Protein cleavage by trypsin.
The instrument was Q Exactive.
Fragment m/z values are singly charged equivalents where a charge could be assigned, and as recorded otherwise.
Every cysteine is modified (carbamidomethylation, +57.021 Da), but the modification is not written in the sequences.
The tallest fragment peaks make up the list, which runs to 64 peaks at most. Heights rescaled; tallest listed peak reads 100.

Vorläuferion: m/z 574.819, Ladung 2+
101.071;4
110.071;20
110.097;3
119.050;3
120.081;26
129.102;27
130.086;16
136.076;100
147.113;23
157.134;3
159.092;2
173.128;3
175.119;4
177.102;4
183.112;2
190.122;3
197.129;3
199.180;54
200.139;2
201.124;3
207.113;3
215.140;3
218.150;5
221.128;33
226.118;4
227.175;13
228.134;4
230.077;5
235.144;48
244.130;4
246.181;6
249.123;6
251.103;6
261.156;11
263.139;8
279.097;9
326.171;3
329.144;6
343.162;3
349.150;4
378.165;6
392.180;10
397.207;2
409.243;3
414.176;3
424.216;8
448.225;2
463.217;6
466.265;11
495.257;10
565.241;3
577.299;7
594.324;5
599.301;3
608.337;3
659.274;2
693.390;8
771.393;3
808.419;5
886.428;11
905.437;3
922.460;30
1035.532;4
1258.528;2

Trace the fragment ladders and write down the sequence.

The precursor ion at m/z 574.819 carries charge 2+, so its neutral mass is 1147.623 Da.

Take water plus a proton (19.018) as the start and read the y series from the C-terminus:
y1 147.113: +128.095 = K
y2 246.181: +99.068 = V
y3 409.243: +163.062 = Y
y4 466.265: +57.022 = G
y5 594.324: +128.059 = Q
y6 693.390: +99.066 = V
y7 808.419: +115.029 = D
y8 922.460: +114.041 = N
Subtracting the last y ion from MH+: 226.17 = a gap consistent with L/I + L/I

Partial sequence: {226.17}NDVQGYVK.

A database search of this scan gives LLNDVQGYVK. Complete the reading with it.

226.17 = LL (calculated 226.168)
Total: 1147.624 Da calculated, 1147.623 Da from the precursor.

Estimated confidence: 0.99
Explained peaks:
147.113,y1 +K
246.181,y2 +V
409.243,y3 +Y
466.265,y4 +G
594.324,y5 +Q
693.390,y6 +V
808.419,y7 +D
922.460,y8 +N
227.175,b2 +LL
129.102,y1-18
130.086,y1-17
577.299,y5-17
905.437,y8-17
886.428,b8-17
199.180,a2
200.139,int LN-28
228.134,int LN
230.077,int ND
235.144,int YV-28
263.139,int YV
329.144,int NDV
343.162,int LND
349.150,int QGY
101.071,imm. Q
136.076,imm. Y